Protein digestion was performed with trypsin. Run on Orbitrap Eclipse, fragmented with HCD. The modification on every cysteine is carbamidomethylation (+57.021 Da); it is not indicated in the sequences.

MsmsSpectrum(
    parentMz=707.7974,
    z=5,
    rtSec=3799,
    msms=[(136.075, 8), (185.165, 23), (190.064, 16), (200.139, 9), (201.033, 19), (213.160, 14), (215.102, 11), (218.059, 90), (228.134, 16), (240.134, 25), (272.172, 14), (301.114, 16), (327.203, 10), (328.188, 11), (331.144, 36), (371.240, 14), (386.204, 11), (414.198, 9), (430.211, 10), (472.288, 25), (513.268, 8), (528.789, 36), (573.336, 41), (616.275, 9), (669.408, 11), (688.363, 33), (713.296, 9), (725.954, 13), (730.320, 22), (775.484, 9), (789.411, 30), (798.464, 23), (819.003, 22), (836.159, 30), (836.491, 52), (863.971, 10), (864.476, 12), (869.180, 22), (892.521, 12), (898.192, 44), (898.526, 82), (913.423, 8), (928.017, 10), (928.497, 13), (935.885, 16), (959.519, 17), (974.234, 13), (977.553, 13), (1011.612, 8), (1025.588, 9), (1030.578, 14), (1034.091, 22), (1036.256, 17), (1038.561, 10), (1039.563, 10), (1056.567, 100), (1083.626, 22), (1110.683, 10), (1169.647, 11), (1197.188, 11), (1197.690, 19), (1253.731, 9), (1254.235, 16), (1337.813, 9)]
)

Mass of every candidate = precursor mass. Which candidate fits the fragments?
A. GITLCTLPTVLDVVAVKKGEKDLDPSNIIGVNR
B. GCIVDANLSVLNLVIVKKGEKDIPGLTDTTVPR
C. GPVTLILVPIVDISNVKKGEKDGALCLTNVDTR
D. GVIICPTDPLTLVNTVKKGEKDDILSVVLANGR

B; GCIVDANLSVLNLVIVKKGEKDIPGLTDTTVPR. Count of matched b and y ions: 2 for A, 27 for B, 0 for C and 0 for D.

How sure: confident
Peak assignments: 185.17 -> int(IV-CO), 190.06 -> a2, 213.16 -> int(IV), 215.10 -> int(VD), 218.06 -> b2, 228.13 -> y4-NH3^2, 272.17 -> y2, 301.11 -> int(DAN), 327.20 -> int(VLN), 328.19 -> int(IVD), 331.14 -> b3, 371.24 -> y3, 386.20 -> y7-H2O^2, 414.20 -> int(DANL), 430.21 -> b4, 472.29 -> y4, 528.79 -> y10^2, 573.34 -> y5, 616.28 -> b6, 688.36 -> y6, 713.30 -> b7-NH3, 730.32 -> b7, 789.41 -> y7, 798.46 -> y22^3, 836.16 -> y23^3, 836.49 -> y23^3 M+1, 863.97 -> y16^2, 864.48 -> y16^2 M+1, 869.18 -> y24^3, 898.19 -> y25^3, 898.53 -> y25^3 M+1, 928.02 -> y17^2, 935.89 -> y26^3, 959.52 -> y9, 977.55 -> y18^2, 1025.59 -> y19-NH3^2, 1034.09 -> y19^2, 1038.56 -> y10-H2O, 1039.56 -> y10-H2O M+1, 1056.57 -> y10, 1083.63 -> y20^2, 1169.65 -> y11, 1197.19 -> y22^2, 1197.69 -> y22^2 M+1, 1253.73 -> y23^2, 1254.24 -> y23^2 M+1